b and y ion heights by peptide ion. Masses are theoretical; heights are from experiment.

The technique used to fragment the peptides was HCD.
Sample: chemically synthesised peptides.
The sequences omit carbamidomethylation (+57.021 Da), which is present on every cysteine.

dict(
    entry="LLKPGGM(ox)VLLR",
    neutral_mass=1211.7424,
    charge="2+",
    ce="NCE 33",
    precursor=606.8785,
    peaks=[(175.119, 7, "y1"), (227.175, 8, "b2"), (355.270, 2, "b3"), (429.747, 27, "y8^2+"), (452.323, 2, "b4"), (493.794, 38, "y9^2+"), (550.336, 1, "y10^2+"), (704.412, 2, "y6"), (761.434, 8, "y7"), (858.487, 100, "y8"), (986.582, 8, "y9")]
)

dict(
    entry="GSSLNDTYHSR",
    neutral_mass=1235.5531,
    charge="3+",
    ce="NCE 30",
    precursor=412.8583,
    peaks=[(145.061, 37, "b2"), (175.119, 19, "y1"), (200.109, 18, "y3^2+"), (262.151, 49, "y2"), (281.640, 12, "y4^2+"), (332.164, 26, "y5^2+"), (389.678, 34, "y6^2+"), (399.210, 81, "y3"), (446.699, 100, "y7^2+"), (503.241, 29, "y8^2+"), (546.757, 14, "y9^2+"), (562.273, 71, "y4"), (663.321, 68, "y5"), (778.348, 55, "y6"), (892.391, 81, "y7")]
)

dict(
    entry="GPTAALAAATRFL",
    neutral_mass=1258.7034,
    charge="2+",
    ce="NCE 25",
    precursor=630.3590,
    peaks=[(256.129, 2, "b3"), (279.170, 19, "y2"), (327.166, 9, "b4"), (398.203, 37, "b5"), (435.271, 11, "y3"), (491.277, 23, "b11^2+"), (511.287, 42, "b6"), (536.319, 19, "y4"), (564.812, 11, "b12^2+"), (582.325, 27, "b7"), (607.356, 40, "y5"), (653.362, 17, "b8"), (678.393, 69, "y6"), (724.399, 8, "b9"), (749.430, 100, "y7"), (825.446, 2, "b10"), (862.515, 73, "y8"), (933.552, 23, "y9"), (981.548, 17, "b11")]
)

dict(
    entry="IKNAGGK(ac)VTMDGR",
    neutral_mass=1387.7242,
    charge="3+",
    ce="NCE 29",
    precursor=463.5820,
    peaks=[(175.119, 7, "y1"), (232.140, 47, "y2"), (242.186, 10, "b2"), (290.131, 3, "y5^2+"), (347.167, 37, "y3"), (356.211, 7, "b7^2+"), (427.266, 5, "b4"), (456.269, 3, "b9^2+"), (478.208, 41, "y4"), (484.288, 2, "b5"), (541.309, 6, "b6"), (579.255, 100, "y5"), (638.327, 9, "y12^2+"), (678.324, 32, "y6"), (711.415, 27, "b7"), (810.483, 7, "b8"), (962.472, 2, "y9")]
)

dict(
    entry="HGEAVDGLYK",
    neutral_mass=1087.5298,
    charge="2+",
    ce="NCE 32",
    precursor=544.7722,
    peaks=[(147.113, 78, "y1"), (195.088, 72, "b2"), (247.622, 2, "b5^2+"), (305.135, 8, "b6^2+"), (310.176, 100, "y2"), (324.130, 25, "b3"), (333.646, 6, "b7^2+"), (390.188, 1, "b8^2+"), (395.167, 21, "b4"), (423.260, 7, "y3"), (480.282, 53, "y4"), (494.236, 23, "b5"), (595.309, 15, "y5"), (609.263, 34, "b6"), (666.284, 53, "b7"), (694.377, 7, "y6"), (765.414, 17, "y7"), (779.368, 68, "b8"), (894.457, 18, "y8"), (942.432, 17, "b9"), (951.478, 62, "y9")]
)

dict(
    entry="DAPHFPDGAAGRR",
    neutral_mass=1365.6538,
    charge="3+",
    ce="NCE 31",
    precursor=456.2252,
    peaks=[(175.119, 14, "y1"), (187.071, 7, "b2"), (230.143, 2, "y4^2+"), (284.124, 1, "b3"), (294.172, 63, "y6^2+"), (351.686, 15, "y7^2+"), (400.212, 67, "y8^2+"), (421.183, 7, "b4"), (459.279, 2, "y4"), (473.746, 100, "y9^2+"), (542.276, 47, "y10^2+"), (568.251, 5, "b5"), (587.337, 9, "y6"), (590.802, 33, "y11^2+"), (702.364, 2, "y7"), (780.331, 2, "b7"), (799.417, 8, "y8")]
)

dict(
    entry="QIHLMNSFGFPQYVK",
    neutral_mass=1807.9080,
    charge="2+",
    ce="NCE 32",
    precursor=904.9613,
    peaks=[(147.113, 22, "y1"), (242.150, 4, "b2"), (246.181, 21, "y2"), (379.209, 61, "b3"), (409.245, 27, "y3"), (492.293, 16, "b4"), (537.303, 6, "y4"), (623.333, 10, "b5"), (634.356, 100, "y5"), (636.813, 2, "b11^2+"), (700.843, 1, "b12^2+"), (737.376, 5, "b6"), (781.424, 8, "y6"), (784.390, 35, "y13^2+"), (824.408, 3, "b7"), (838.446, 18, "y7"), (840.932, 2, "y14^2+"), (971.477, 2, "b8"), (985.514, 12, "y8"), (1028.498, 11, "b9"), (1072.546, 15, "y9"), (1175.567, 23, "b10"), (1186.589, 26, "y10"), (1272.619, 2, "b11"), (1317.630, 48, "y11"), (1400.678, 3, "b12"), (1430.714, 24, "y12"), (1567.773, 10, "y13")]
)

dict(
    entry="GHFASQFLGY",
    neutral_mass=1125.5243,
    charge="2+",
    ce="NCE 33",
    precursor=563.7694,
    peaks=[(182.081, 99, "y1"), (195.088, 17, "b2"), (239.103, 88, "y2"), (314.646, 5, "b6^2+"), (342.156, 24, "b3"), (352.187, 14, "y3"), (388.180, 5, "b7^2+"), (413.193, 21, "b4"), (500.225, 12, "b5"), (628.284, 70, "b6"), (775.352, 100, "b7"), (888.436, 19, "b8"), (945.458, 12, "b9")]
)

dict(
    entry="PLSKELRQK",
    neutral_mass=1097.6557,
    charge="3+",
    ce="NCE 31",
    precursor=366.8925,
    peaks=[(147.113, 9, "y1"), (211.144, 17, "b2"), (272.682, 20, "y4^2+"), (298.176, 6, "b3"), (337.203, 6, "y5^2+"), (401.251, 37, "y6^2+"), (412.753, 5, "b7^2+"), (431.272, 15, "y3"), (444.767, 100, "y7^2+"), (501.309, 75, "y8^2+"), (544.357, 39, "y4"), (673.399, 77, "y5"), (801.494, 13, "y6"), (888.526, 12, "y7")]
)

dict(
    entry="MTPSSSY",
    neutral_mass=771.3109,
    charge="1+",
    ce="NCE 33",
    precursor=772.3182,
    peaks=[(182.081, 14, "y1"), (233.095, 9, "b2"), (269.113, 16, "y2"), (356.145, 9, "y3"), (443.177, 8, "y4"), (504.212, 12, "b5"), (540.230, 100, "y5"), (591.244, 5, "b6"), (641.278, 4, "y6")]
)

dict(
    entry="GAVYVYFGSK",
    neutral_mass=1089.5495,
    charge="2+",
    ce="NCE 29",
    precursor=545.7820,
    peaks=[(129.066, 8, "b2"), (147.113, 2, "y1"), (228.134, 34, "b3"), (234.145, 4, "y2"), (291.166, 17, "y3"), (391.198, 8, "b4"), (432.219, 2, "y7^2+"), (438.235, 23, "y4"), (481.753, 2, "y8^2+"), (490.266, 2, "b5"), (601.298, 53, "y5"), (700.366, 70, "y6"), (863.430, 100, "y7"), (962.498, 12, "y8")]
)